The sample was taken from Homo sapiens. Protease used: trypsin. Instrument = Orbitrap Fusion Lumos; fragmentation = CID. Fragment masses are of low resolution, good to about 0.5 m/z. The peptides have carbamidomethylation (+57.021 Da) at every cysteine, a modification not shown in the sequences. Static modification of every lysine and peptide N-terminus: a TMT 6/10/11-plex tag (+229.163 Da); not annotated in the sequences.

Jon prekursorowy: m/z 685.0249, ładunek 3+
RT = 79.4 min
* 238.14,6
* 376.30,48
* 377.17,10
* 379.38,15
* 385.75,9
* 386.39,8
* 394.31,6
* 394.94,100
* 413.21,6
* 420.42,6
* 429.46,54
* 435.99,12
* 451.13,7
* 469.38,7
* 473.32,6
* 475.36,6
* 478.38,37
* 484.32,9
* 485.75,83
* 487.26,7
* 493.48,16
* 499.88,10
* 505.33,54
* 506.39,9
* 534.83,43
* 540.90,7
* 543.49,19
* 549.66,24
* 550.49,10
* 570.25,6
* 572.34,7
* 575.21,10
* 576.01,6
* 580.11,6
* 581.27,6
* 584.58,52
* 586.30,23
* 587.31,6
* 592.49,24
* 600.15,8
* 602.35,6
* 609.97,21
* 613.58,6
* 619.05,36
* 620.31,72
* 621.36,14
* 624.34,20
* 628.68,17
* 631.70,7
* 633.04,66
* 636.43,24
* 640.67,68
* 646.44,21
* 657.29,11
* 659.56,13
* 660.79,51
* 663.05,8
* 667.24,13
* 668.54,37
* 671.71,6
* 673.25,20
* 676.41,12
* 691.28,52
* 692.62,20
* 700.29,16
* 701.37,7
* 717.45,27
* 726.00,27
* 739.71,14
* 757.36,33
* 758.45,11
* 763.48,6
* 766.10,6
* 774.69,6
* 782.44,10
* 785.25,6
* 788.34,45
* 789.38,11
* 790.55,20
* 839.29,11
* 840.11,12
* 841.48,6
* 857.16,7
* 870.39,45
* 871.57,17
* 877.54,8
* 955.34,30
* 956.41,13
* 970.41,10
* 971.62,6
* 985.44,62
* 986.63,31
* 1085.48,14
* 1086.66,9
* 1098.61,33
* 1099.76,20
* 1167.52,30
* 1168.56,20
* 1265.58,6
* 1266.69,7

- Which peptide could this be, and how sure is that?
  GVVTNGLDLS[Phospho]PADEK
Confidence: 0.99
Runners-up: nothing close

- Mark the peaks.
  {"376.30": "y1", "377.17": "y1 M+1", "394.94": "y5^2", "435.99": "b7^2", "478.38": "y6^2", "484.32": "b8-H2O^2", "485.75": "y7-H3PO4^2", "487.26": "y2-H2O", "493.48": "b8^2", "505.33": "y2", "506.39": "y2 M+1", "534.83": "y7^2", "540.90": "b9-H2O^2", "549.66": "b9^2", "584.58": "b10-H3PO4^2", "586.30": "b4", "587.31": "b4 M+1", "592.49": "y8^2", "602.35": "y3-H2O", "620.31": "y3", "621.36": "y3 M+1", "624.34": "b10-H2O^2", "633.04": "b11-H3PO4^2 or b10^2", "668.54": "b12-H3PO4^2", "691.28": "y4", "700.29": "b5", "701.37": "b5 M+1", "717.45": "b12^2", "757.36": "b6", "758.45": "b6 M+1", "788.34": "y5", "789.38": "y5 M+1", "790.55": "b14-H3PO4^2", "839.29": "b14^2", "870.39": "b7", "871.57": "b7 M+1", "955.34": "y6", "956.41": "y6 M+1", "985.44": "b8", "986.63": "b8 M+1", "1085.48": "y8-H3PO4", "1086.66": "y8-H3PO4 M+1", "1098.61": "b9", "1099.76": "b9 M+1", "1265.58": "b10"}

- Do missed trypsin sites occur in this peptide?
  Zero missed sites.